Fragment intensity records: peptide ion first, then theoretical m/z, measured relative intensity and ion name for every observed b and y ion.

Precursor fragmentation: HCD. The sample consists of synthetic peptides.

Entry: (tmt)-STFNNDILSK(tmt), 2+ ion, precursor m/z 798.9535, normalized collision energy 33
908.431 ... 999 b6 / 689.476 ... 789 y4 / 463.308 ... 749 y2 / 576.392 ... 599 y3 / 376.276 ... 569 y1
317.202 ... 440 b1 / 418.250 ... 400 b2 / 1021.515 ... 310 b7 / 1134.599 ... 250 b8 / 679.361 ... 240 b4
565.318 ... 230 b3 / 793.404 ... 200 b5 / 1032.589 ... 200 y7 / 804.503 ... 190 y5 / 918.546 ... 180 y6
1179.657 ... 120 y8 / 1280.705 ... 110 y9 / 1221.631 ... 70 b9

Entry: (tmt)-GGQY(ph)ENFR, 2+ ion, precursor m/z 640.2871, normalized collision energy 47
175.119 ... 999 y1 / 472.272 ... 959 b3 / 344.213 ... 340 b2 / 436.230 ... 300 y3 / 322.187 ... 270 y2
287.192 ... 230 b1 / 715.301 ... 180 b4 / 844.344 ... 80 b5 / 565.273 ... 70 y4 / 958.387 ... 70 b6
993.383 ... 30 y7 / 808.303 ... 20 y5

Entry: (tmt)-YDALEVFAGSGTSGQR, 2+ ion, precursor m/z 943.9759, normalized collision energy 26
508.260 ... 999 b2 / 821.424 ... 629 b5 / 920.493 ... 539 b6 / 1379.691 ... 529 y14 / 967.459 ... 440 y10
1066.528 ... 400 y11 / 692.382 ... 340 b4 / 1067.561 ... 340 b7 / 1195.570 ... 310 y12 / 393.234 ... 300 b1
820.391 ... 300 y9 / 579.298 ... 280 b3 / 749.354 ... 270 y8 / 1138.598 ... 270 b8 / 175.119 ... 190 y1
1494.718 ... 180 y15 / 1308.654 ... 170 y13 / 605.300 ... 80 y6 / 1712.833 ... 60 b15 / 360.199 ... 50 y3
447.231 ... 50 y4 / 303.178 ... 30 y2 / 548.279 ... 30 y5 / 1527.753 ... 20 b13

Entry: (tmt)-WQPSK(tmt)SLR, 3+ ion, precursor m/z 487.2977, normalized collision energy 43
175.119 ... 999 y1 / 416.250 ... 270 b1 / 544.308 ... 250 b2 / 458.793 ... 160 y6 2+ / 916.578 ... 140 y6
543.329 ... 120 b5 2+ / 586.845 ... 90 b6 2+ / 522.822 ... 80 y7 2+ / 643.387 ... 70 b7 2+ / 728.393 ... 50 b4
288.203 ... 40 y2 / 375.235 ... 40 y3 / 366.750 ... 20 y4 2+ / 410.266 ... 20 y5 2+ / 1044.636 ... 10 y7

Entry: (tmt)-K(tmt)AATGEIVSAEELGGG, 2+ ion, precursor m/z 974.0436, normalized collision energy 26
822.964 ... 999 b12 2+ / 879.506 ... 579 b13 2+ / 908.017 ... 310 b14 2+ / 758.443 ... 300 b11 2+ / 614.887 ... 150 b8 2+
936.528 ... 140 b15 2+ / 693.922 ... 90 b10 2+ / 1228.767 ... 90 b8 / 658.403 ... 80 b9 2+ / 1016.614 ... 40 b6
1129.698 ... 40 b7 / 303.166 ... 30 y4 / 719.321 ... 30 y8 / 1315.799 ... 30 b9 / 1386.836 ... 30 b10
432.209 ... 20 y5 / 561.251 ... 20 y6 / 587.428 ... 20 b1 / 1515.878 ... 20 b11 / 190.082 ... 10 y3
729.502 ... 10 b3 / 818.389 ... 10 y9 / 830.550 ... 10 b4 / 1644.921 ... 10 b12

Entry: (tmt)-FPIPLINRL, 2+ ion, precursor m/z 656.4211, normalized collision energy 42
377.239 ... 999 b1 / 587.375 ... 679 b3 / 935.604 ... 569 y8 / 725.467 ... 380 y6 / 797.512 ... 220 b5
474.291 ... 200 b2 / 402.246 ... 110 y3 / 515.330 ... 80 y4 / 288.203 ... 70 y2 / 628.414 ... 50 y5
838.551 ... 40 y7 / 684.428 ... 30 b4 / 910.596 ... 30 b6 / 363.237 ... 20 y6 2+ / 590.874 ... 20 b8 2+